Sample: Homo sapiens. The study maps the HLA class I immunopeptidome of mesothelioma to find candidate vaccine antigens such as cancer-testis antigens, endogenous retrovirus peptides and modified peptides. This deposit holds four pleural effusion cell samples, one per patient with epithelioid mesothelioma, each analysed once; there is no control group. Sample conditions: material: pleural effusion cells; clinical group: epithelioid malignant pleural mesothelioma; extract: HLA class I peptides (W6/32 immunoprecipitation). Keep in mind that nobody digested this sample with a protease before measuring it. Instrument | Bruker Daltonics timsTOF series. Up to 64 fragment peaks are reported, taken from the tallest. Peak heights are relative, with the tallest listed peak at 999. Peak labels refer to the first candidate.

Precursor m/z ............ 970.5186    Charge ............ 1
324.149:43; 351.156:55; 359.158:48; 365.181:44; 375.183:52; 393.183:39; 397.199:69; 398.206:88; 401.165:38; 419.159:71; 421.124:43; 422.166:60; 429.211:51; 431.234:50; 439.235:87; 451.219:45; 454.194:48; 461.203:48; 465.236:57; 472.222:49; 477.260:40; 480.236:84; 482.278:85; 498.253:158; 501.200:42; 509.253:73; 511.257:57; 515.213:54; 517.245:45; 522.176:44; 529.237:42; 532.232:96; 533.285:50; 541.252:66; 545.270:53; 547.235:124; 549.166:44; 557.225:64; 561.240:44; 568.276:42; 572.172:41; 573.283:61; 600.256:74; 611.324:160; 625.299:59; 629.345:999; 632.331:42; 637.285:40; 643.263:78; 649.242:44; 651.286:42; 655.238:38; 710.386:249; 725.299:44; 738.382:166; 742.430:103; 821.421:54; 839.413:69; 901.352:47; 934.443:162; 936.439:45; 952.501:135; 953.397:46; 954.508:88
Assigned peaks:
629.345 → y6
742.430 → y7 +I
439.235 → b4
568.276 → b5 +E
625.299 → b6 +G
738.382 → b7 +L
821.421 → b8-H2O
710.386 → a7
397.199 → internal IPEG
498.253 → internal PEGLT
Best match: MPIPEGLTL
Probability: 98%
Mods: none
Chemical formula: C44H75N9O13S
Calculated monoisotopic mass: 969.5205 Da
Mass error: -9.5 ppm
Matched intensity: 38%
Cleavages seen: 6 of 8
Protein: Quinone oxidoreductase PIG3 (TP53I3, Q53FA7)
Residues: 107-115
Organism: Homo sapiens
Measured neutral mass: 969.511 Da